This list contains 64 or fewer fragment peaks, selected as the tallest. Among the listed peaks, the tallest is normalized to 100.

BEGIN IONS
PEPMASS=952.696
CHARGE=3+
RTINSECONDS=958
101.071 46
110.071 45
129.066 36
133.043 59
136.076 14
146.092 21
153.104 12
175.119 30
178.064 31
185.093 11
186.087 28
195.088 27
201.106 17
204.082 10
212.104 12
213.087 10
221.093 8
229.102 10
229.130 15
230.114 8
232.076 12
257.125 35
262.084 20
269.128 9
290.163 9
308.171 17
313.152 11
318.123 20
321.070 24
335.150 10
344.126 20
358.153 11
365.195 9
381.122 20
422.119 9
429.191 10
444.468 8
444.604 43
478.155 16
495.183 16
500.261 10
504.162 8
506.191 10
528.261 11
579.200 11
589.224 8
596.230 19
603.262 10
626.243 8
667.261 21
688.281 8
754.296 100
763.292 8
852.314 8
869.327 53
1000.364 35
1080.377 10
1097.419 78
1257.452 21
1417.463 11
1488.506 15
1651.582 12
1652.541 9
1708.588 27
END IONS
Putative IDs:
* MYC[+57.0215]DIC[+57.0215]GVFDNHNTEDC[+57.0215]TNNETF (0.60)
Measured neutral mass: 2855.066 Da
Interpreted peaks: 1000.364 y8; 110.071 Imm-H; 133.043 Imm-C(cam); 136.076 Imm-Y

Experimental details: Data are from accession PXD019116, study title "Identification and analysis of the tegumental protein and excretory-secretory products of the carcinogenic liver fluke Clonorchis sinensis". The study covers Rattus norvegicus and Clonorchis sinensis. Experimental condition: time: adult stage. The proteins had been digested by trypsin. Instrument = LTQ Orbitrap Elite.